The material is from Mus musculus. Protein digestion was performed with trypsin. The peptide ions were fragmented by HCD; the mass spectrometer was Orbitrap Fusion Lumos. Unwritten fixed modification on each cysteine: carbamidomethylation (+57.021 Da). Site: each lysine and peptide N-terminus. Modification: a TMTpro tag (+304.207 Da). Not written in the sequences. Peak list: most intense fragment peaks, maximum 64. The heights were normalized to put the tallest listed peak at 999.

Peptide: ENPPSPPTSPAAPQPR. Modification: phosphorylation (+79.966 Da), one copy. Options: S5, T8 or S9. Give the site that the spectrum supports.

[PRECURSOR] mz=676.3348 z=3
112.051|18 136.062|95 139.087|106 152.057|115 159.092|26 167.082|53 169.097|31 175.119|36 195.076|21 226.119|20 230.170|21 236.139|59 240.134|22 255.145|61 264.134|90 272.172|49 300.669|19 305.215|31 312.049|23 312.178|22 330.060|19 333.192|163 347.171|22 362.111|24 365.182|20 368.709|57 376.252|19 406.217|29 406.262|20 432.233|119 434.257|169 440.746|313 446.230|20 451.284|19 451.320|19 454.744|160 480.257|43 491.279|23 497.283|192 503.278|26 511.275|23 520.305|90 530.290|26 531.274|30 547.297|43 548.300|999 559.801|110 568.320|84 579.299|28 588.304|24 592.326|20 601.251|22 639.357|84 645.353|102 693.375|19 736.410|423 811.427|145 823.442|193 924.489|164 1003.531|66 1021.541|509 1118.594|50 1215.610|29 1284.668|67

The evidence from y11 2+ at 559.801, y9 at 924.489 and y10 at 1021.541 fits S5 and not T8. The evidence from y8 at 823.442, y9 at 924.489 and y10 at 1021.541 fits S5 and not S9. Site = S5; peptide = ENPPS(ph)PPTSPAAPQPR.

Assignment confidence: near certain
Fragment assignments:
  548.300 b2
  1021.541 y10
  736.410 y7
  823.442 y8
  497.283 y4
  434.257 b1
  924.489 y9
  811.427 b5-H3PO4
  559.801 y11 2+
  645.353 b3
  520.305 a2
  639.357 y6
  568.320 y5
  1284.668 y13-H3PO4
  1003.531 y10-H2O
  255.145 y2-NH3
  368.709 y7 2+
  1118.594 y11
  272.172 y2
  480.257 y4-NH3
  175.119 y1
  169.097 internal PA
  305.215 intact tag
  531.274 b2-NH3
  530.290 b2-H2O
  362.111 internal PPS(ph)
  511.275 y10 2+
  240.134 internal PAA
  406.262 a1
  226.119 internal PQ